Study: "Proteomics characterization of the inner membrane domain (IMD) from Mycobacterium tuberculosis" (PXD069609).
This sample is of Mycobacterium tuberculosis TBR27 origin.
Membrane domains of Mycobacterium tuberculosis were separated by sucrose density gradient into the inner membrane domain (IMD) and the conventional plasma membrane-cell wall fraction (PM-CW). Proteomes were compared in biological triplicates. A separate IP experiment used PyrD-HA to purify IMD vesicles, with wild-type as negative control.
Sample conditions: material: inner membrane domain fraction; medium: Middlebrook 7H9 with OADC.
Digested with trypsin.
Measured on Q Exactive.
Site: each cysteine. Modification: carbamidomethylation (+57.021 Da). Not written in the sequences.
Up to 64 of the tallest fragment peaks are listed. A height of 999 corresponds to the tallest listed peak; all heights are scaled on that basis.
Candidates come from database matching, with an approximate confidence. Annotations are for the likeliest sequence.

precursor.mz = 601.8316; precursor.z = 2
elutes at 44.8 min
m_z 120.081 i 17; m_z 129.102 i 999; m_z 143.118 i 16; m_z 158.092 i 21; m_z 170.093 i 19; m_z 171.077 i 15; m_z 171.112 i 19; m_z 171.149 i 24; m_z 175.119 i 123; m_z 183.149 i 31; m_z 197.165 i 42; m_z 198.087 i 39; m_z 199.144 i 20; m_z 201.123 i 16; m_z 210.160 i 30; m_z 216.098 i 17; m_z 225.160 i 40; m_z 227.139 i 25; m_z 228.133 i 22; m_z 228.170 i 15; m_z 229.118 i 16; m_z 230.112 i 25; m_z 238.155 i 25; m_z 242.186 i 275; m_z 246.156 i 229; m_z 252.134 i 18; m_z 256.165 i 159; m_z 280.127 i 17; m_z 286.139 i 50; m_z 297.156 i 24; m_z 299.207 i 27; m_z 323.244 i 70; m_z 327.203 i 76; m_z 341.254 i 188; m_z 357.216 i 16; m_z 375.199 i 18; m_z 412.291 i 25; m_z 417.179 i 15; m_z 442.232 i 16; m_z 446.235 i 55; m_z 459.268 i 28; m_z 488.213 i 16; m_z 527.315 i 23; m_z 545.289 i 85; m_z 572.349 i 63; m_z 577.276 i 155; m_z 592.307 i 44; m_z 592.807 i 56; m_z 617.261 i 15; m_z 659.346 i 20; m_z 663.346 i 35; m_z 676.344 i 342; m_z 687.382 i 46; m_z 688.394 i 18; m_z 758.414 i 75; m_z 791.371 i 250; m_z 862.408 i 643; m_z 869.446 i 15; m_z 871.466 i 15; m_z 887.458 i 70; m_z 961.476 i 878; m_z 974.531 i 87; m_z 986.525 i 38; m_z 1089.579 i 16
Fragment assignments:
143.118,int(VA-CO)
158.092,y1-NH3
171.112,int(VA)
175.119,y1
225.160,b2-NH3
228.170,int(KV)
242.186,b2
246.156,y2
286.139,int(VAD)
299.207,int(KVA)
323.244,b3-H2O
341.254,b3
375.199,y3
412.291,b4
417.179,int(ADVM)
446.235,y4
527.315,b5
545.289,y10++
577.276,y5
676.344,y6
791.371,y7
862.408,y8
961.476,y9
1089.579,y10
Top hit: LKVADVMAEAR
Assignment confidence: firm
Competing matches: none
Molecular formula: C51H91N15O16S; Theoretical neutral mass: 1201.6489 Da; Cleavages seen: 10 of 10; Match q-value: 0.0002